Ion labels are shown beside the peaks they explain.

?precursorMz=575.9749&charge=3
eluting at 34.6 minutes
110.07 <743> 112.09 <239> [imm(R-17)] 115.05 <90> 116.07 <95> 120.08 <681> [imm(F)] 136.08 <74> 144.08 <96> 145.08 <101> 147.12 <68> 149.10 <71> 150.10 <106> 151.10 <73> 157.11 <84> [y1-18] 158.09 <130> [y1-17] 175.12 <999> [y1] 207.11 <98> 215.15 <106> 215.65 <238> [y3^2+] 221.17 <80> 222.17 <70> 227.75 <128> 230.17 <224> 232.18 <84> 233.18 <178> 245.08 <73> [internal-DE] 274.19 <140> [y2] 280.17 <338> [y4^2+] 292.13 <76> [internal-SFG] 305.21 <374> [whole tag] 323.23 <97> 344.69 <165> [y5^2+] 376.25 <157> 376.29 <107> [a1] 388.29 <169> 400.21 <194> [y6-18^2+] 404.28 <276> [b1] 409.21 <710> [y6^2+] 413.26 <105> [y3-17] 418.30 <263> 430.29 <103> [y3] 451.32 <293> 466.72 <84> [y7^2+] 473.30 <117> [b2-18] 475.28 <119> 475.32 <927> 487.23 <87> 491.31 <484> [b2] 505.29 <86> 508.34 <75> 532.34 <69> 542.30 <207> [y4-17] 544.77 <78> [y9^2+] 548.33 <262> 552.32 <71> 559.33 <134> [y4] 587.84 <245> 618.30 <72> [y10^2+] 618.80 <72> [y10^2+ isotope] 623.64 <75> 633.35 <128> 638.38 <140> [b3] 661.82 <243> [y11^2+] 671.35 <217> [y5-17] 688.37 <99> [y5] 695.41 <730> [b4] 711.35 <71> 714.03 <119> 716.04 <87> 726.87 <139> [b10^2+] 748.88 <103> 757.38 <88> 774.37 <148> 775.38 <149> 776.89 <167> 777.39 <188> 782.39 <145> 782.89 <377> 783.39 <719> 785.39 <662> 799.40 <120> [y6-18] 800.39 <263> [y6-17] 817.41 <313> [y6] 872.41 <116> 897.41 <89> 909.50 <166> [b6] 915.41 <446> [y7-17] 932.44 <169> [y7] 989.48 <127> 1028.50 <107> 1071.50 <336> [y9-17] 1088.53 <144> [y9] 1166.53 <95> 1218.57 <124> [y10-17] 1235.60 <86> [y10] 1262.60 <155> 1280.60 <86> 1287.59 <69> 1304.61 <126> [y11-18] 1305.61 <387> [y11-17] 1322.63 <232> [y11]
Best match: [+304.2071]-VSFGVDEEERVR
Certainty: 99%
Other candidates: n/a
Explained intensity: 53% | Protein match: MICOS complex subunit MIC25 (CHCHD6, Q9BRQ6) | Species: Homo sapiens | Precursor neutral mass: 1724.903 Da | Order not shown by the fragments: none

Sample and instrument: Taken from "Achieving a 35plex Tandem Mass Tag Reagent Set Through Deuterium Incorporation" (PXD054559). The sample derives from Homo sapiens. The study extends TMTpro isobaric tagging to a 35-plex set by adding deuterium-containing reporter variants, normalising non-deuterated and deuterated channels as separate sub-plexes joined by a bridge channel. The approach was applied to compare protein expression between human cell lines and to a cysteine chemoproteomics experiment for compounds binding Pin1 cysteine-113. Sample details: material: cells. Digest: trypsin. The peptide ions were fragmented by HCD.